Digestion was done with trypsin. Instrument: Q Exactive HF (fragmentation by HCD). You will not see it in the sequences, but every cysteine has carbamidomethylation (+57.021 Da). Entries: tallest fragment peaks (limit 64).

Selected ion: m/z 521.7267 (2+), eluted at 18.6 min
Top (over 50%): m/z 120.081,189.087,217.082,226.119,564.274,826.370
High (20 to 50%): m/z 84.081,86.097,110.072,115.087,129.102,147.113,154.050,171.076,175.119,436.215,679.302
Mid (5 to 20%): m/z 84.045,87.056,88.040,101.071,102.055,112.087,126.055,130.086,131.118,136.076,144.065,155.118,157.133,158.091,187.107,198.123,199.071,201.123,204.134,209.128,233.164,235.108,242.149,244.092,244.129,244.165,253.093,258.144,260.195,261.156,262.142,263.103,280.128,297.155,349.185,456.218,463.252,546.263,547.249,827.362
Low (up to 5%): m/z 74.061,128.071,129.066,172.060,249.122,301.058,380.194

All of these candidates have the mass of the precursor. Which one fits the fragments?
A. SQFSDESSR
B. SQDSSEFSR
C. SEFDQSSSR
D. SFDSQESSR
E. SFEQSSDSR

C fits best.

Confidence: high
Matched peaks:
ion	m/z
y1	175.119
y3	349.185
y4	436.215
y5	564.274
y6	679.302
y7	826.370
b2	217.082
y1-NH3	158.091
y5-H2O	546.263
y5-NH3	547.249
b2-H2O	199.071
a2	189.087
int. FD-CO	235.108
int. DQ	244.092
int. FD	263.103
imm(E-H2O)	84.045
imm(D)	88.040
imm(Q)	101.071
imm(E)	102.055
imm(R-NH3)	112.087
imm(F)	120.081